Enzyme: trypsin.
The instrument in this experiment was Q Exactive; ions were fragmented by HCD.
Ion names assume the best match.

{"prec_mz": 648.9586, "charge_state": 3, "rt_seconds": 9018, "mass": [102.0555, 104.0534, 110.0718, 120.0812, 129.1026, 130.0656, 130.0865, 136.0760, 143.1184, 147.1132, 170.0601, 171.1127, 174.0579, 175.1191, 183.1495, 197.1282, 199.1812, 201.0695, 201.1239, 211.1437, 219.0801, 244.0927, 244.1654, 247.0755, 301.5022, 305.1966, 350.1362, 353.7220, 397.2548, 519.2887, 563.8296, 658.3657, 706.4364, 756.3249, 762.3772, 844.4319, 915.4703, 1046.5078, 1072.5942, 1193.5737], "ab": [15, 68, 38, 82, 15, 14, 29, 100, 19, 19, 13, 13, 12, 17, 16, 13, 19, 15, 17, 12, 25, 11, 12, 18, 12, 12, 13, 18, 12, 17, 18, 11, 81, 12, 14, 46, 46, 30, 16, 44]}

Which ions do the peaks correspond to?
mz,ion
147.1132,y1
397.2548,y3
658.3657,y5
844.4319,y7
915.4703,y8
1046.5078,y9
1193.5737,y10
247.0755,b2
129.1026,y1-H2O
130.0865,y1-NH3
219.0801,a2
244.0927,int GGE
350.1362,int GEY
102.0555,immonium E
104.0534,immonium M
110.0718,immonium H
120.0812,immonium F
136.0760,immonium Y

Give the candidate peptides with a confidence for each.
{"MDGGEYVFMAGEFNHLK": "secure, 99%"}

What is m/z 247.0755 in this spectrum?
m/z 247.0755 is assigned as b2, that is, the first 2 residues (MD), charge 1+.